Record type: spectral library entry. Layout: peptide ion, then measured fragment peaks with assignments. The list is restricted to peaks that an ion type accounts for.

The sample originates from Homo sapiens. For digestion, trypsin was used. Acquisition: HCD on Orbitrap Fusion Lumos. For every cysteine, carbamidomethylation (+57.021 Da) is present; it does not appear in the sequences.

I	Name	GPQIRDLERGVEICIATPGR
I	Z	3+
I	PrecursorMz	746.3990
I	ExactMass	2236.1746
#M/Z	Rel. Int.	Ion
175.119	1.000	y1
283.140	0.207	b3
312.166	0.622	y3-NH3
329.193	0.443	y3
501.279	0.414	y5
533.295	0.203	b9++
614.362	0.393	y6
664.860	0.277	y12++
667.351	0.443	b6
675.859	0.239	b12++
740.390	0.448	parent-H2O+++
774.394	0.626	y7
785.920	0.600	y14++
812.415	0.242	b14++
843.436	0.186	y15++
887.473	0.356	y8
946.497	0.201	b17-NH3++
954.996	0.189	b17++
969.516	0.309	y17-NH3++
1016.524	0.193	y9
1032.038	0.201	b19++
1172.608	0.257	y11
Certainty: 99%

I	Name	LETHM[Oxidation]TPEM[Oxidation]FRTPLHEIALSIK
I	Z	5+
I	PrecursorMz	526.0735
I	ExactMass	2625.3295
#M/Z	Rel. Int.	Ion
215.139	1.000	a2
243.133	0.373	b2
260.197	0.225	y2
347.228	0.295	y3
350.146	0.130	int ETH-H2O
368.156	0.178	int ETH
455.772	0.247	y8++
460.312	0.108	y4
531.350	0.548	y5
633.343	0.350	y16+++
644.434	0.445	y6
661.640	0.123	b16+++
667.027	0.143	y17+++
773.476	0.496	y7
793.363	0.119	b13-H2O++
802.368	0.209	b13++
910.529	0.107	y8
Certainty: 99%